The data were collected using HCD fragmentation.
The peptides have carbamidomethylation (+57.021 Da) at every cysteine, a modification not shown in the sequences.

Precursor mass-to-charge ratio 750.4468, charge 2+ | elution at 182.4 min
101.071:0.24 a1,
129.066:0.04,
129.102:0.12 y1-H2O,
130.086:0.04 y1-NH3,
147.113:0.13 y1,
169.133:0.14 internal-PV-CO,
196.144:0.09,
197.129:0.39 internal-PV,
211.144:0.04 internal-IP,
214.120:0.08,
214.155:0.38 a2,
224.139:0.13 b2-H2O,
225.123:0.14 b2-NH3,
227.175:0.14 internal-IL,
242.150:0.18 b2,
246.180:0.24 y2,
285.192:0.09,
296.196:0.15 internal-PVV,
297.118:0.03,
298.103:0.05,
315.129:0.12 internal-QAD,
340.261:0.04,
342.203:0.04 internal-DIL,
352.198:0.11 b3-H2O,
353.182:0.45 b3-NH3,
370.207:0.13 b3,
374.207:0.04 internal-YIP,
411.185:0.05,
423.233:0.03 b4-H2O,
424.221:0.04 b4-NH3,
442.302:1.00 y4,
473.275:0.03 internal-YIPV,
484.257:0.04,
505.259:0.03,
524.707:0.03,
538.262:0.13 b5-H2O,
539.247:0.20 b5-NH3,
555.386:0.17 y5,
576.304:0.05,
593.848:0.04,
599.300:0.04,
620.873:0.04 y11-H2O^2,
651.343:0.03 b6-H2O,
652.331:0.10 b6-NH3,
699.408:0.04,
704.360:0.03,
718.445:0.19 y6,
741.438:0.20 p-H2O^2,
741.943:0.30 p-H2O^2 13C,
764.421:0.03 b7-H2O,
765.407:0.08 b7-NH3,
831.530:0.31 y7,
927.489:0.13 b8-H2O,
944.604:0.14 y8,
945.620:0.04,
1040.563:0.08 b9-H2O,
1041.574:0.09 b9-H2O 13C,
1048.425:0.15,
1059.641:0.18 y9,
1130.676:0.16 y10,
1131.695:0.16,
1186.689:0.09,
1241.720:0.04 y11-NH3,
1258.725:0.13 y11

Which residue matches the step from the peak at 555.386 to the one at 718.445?
The peaks are 163.059 apart, matching tyrosine (Y) with residue mass 163.063.

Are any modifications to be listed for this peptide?
No modification to report.

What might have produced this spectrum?
QLQADILYIPVVK
Confidence: 0.99

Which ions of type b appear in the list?
b2 and b3.

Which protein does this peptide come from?
Glycerol kinase 3 (GK3, Q14409), residues 436 to 448 (not unique: other genes encoding it, 1).

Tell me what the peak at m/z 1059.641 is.
The peak at m/z 1059.641 is y9: the last 9 residues (DILYIPVVK), charge 1+.